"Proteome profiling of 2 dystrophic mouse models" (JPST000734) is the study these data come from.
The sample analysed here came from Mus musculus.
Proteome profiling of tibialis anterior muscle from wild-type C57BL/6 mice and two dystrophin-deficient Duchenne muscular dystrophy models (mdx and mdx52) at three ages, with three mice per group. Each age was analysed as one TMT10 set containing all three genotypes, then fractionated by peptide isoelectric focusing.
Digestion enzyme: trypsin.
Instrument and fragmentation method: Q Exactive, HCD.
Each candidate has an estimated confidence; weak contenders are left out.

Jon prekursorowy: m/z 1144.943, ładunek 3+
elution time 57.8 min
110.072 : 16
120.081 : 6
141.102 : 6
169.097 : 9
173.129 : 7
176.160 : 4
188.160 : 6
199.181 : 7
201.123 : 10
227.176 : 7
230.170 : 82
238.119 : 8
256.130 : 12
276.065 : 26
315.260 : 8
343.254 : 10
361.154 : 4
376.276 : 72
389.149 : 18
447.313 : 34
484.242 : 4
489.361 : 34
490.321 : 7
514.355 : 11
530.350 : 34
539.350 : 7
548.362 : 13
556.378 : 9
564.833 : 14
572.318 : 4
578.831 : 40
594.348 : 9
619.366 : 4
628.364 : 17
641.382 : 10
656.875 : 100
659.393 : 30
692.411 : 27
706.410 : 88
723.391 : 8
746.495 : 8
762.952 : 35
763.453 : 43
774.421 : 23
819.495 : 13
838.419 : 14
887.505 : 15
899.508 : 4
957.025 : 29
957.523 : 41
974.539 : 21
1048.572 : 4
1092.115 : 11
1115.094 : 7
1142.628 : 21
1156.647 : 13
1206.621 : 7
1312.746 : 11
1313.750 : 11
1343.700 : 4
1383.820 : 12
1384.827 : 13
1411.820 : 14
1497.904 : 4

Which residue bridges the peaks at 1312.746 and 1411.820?
Here the gap is 99.074, a match for valine (V) with its residue mass of 99.068.

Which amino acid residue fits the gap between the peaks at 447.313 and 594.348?
For a gap of 147.035, the match is methionine (M) with oxidation, with residue mass 147.035.

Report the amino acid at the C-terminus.
It is lysine (K).

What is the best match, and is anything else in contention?
- [TMT6plex]-LGRPSLSSEVGVIIC[Carbamidomethyl]DISNPASLDEM[Oxidation]AK[TMT6plex]: almost certain, 99%

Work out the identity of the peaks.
[(376.276, "y1"), (447.313, "y2"), (594.348, "y3"), (723.391, "y4"), (838.419, "y5"), (1206.621, "y9"), (343.254, "b1"), (556.378, "b3"), (1156.647, "b9"), (578.831, "b9++"), (628.364, "b10++"), (1312.746, "b11"), (656.875, "b11++"), (1411.820, "b12"), (706.410, "b12++"), (762.952, "b13++"), (819.495, "b14++"), (899.508, "b15++"), (957.025, "b16++"), (530.350, "y3-CH4SO"), (659.393, "y4-CH4SO"), (774.421, "y5-CH4SO"), (887.505, "y6-CH4SO"), (974.539, "y7-CH4SO"), (1142.628, "y9-CH4SO"), (1343.700, "y11-CH4SO"), (539.350, "b3-NH3"), (1048.572, "b18-NH3++"), (315.260, "a1"), (1383.820, "a12"), (141.102, "internal PA-CO"), (169.097, "internal PA"), (173.129, "internal SL-CO"), (199.181, "internal II-CO"), (201.123, "internal SL"), (227.176, "internal II"), (238.119, "internal PAS-H2O"), (256.130, "internal PAS"), (276.065, "internal C[Carbamidomethyl]D"), (389.149, "internal IC[Carbamidomethyl]D"), (484.242, "internal PASLD"), (230.170, "tag ion"), (763.453, "b13++ M+1"), (957.523, "b16++ M+1"), (1313.750, "b11 M+1"), (1384.827, "a12 M+1")]

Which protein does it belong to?
Saccharopine dehydrogenase-like oxidoreductase (Sccpdh, Q8R127), residues 63 to 90.